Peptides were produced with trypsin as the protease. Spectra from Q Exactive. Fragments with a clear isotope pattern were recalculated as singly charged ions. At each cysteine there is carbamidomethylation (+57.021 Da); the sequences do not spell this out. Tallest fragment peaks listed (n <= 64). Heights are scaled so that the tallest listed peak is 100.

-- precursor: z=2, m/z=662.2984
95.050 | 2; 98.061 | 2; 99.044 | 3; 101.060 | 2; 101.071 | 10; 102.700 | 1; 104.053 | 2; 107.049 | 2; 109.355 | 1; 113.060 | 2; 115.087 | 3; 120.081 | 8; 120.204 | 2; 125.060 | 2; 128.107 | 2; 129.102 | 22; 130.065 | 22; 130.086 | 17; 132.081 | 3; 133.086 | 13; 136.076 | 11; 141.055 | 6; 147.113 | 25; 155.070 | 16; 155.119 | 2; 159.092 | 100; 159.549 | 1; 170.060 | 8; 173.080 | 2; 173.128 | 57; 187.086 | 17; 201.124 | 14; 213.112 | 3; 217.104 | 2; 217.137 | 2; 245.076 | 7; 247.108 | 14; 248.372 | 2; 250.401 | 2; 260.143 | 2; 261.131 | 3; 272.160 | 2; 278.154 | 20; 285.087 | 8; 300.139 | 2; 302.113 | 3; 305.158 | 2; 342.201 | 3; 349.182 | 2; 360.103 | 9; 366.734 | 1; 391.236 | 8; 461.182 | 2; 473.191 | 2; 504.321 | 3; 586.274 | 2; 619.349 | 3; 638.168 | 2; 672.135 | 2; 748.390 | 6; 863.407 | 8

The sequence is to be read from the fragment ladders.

At charge 2+, a precursor m/z of 662.2984 gives a neutral mass of 1322.582 Da.

y series | from C-terminus | start H2O + H+ (19.018):
y1 147.113: +128.095 = K
y2 278.154: +131.041 = M
y3 391.236: +113.082 = L/I
y4 504.321: +113.085 = L/I
y5 619.349: +115.028 = D
y6 748.390: +129.041 = E
Taking the last y ion from MH+ leaves 575.20 = a gap, not read here

From these steps alone: [575.20]EDLLMK. L stands for leucine or isoleucine, which have the same mass.

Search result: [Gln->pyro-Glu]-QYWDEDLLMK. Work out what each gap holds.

575.20 = [Gln->pyro-Glu]-QYWD (calculated 575.202)
Peptide mass: 1322.585 Da (calculated).

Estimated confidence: 0.99
Labelled peaks: {"y1": 147.113, "y2": 278.154, "y3": 391.236, "y4": 504.321, "y5": 619.349, "y6": 748.390, "b3": 461.182, "y1-H2O": 129.102, "y1-NH3": 130.086, "y2-H2O": 260.143, "a2": 247.108, "internal-DE": 245.076, "internal-WD": 302.113, "internal-DLL": 342.201, "internal-DED": 360.103, "internal-DEDL": 473.191, "imm Q": 101.071, "imm M": 104.053, "imm Y": 136.076, "imm W": 159.092}